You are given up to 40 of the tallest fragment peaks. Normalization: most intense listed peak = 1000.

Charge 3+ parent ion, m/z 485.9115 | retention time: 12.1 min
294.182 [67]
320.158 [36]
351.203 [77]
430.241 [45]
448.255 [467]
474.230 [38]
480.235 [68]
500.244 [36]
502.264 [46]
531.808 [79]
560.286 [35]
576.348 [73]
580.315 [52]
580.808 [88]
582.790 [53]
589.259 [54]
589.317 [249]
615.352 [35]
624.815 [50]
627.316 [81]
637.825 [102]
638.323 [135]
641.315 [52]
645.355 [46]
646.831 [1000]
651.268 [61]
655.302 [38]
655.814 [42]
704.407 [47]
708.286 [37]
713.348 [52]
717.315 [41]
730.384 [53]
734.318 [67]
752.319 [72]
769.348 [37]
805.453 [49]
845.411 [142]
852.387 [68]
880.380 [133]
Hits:
  YDDRTTQKPGFK (firm, 99%)
Mods: none; Error: -1.9 ppm; Share of listed intensity explained: 77%; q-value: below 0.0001; Stretches of unproven order: R4-T5
Assigned peaks: 646.831 y11++, 448.255 y4, 589.317 y10++, 638.323 y11-NH3++, 880.380 b7, 637.825 y11-H2O++, 580.808 y10-NH3++, 531.808 y9++, 351.203 y3, 576.348 y5, 752.319 b6, 480.235 p-NH3+++, 852.387 a7, 294.182 y2, 734.318 b6-H2O, 651.268 b5, 580.315 y10-H2O++, 805.453 y7, 704.407 y6, 430.241 y4-H2O, 655.302 b11++, 474.230 int(DRTT)

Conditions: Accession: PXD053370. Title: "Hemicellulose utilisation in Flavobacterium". Organism of origin: Flavobacterium sp. F52. Recorded for this sample: strain: DSM2064 (UW101); material: whole cells; medium: minimal A medium with glucose. Proteins were cut into peptides with trypsin. Measured on Orbitrap Fusion.